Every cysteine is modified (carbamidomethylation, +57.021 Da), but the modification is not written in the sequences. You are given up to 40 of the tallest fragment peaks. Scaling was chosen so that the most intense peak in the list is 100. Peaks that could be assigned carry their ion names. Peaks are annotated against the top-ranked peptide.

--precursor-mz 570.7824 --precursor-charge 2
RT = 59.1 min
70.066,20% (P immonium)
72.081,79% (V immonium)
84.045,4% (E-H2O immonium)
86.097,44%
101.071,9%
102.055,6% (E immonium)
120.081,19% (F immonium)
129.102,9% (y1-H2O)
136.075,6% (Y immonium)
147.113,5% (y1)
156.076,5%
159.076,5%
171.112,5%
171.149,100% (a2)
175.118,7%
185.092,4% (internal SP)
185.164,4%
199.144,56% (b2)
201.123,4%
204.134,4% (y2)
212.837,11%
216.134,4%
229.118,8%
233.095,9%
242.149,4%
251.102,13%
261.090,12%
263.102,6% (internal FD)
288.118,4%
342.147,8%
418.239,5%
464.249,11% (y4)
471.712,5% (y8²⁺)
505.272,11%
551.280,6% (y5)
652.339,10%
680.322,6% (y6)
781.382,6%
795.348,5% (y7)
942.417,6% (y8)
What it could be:
* VVFDESPYGK (0.99)
PTMs: none | Elemental formula: C53H77N11O17 | Explained intensity: 65% | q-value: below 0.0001 | Taxon: Cryptococcus neoformans | Order not shown by the fragments: P7-Y8

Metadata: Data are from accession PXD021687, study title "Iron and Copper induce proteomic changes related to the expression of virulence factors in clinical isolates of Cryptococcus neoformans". Sample origin: Cryptococcus neoformans VNI. Sample conditions: strain: clinical isolate 2807 (VNI); material: cytoplasmic protein extract of yeast cells; medium: minimal medium. Digestion of the proteins employed trypsin. The measurements were made on Q Exactive HF.